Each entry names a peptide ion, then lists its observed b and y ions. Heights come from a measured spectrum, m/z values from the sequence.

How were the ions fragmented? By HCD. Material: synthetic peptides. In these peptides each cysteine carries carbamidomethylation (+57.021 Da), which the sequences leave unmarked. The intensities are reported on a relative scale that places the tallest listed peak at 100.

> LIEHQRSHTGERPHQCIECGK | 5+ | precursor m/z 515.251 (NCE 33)
147.113(57) [y1]
204.134(45) [y2]
227.175(38) [b2]
364.165(83) [y3]
493.208(82) [y4]
560.289(60) [b14^3]
606.292(48) [y5]
651.304(35) [y16^3]
656.319(32) [b16^3]
693.990(100) [y17^3]
735.832(50) [y12^2]
739.676(62) [y18^3]
766.322(23) [y6]
786.356(51) [y13^2]

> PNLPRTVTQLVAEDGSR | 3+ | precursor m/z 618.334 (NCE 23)
175.119(4) [y1]
212.103(13) [b2]
319.172(14) [y3]
325.187(20) [b3]
367.177(7) [y7^2]
434.199(12) [y4]
504.285(49) [b9^2]
560.827(97) [b10^2]
563.242(27) [y5]
634.279(100) [y6]
645.880(6) [b12^2]
710.401(5) [b13^2]
733.348(49) [y7]
764.908(45) [y14^2]
821.450(25) [y15^2]
846.432(19) [y8]
878.471(15) [y16^2]
879.505(19) [b8]
1007.563(14) [b9]
1120.647(12) [b10]

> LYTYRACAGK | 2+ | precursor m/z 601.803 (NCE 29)
147.113(26) [y1]
204.134(26) [y2]
275.171(17) [y3]
277.155(28) [b2]
463.729(39) [y8^2]
545.261(59) [y9^2]
662.340(7) [y6]
825.404(20) [y7]
926.451(100) [y8]
928.435(15) [b7]
999.472(15) [b8]
1056.493(25) [b9]
1089.515(28) [y9]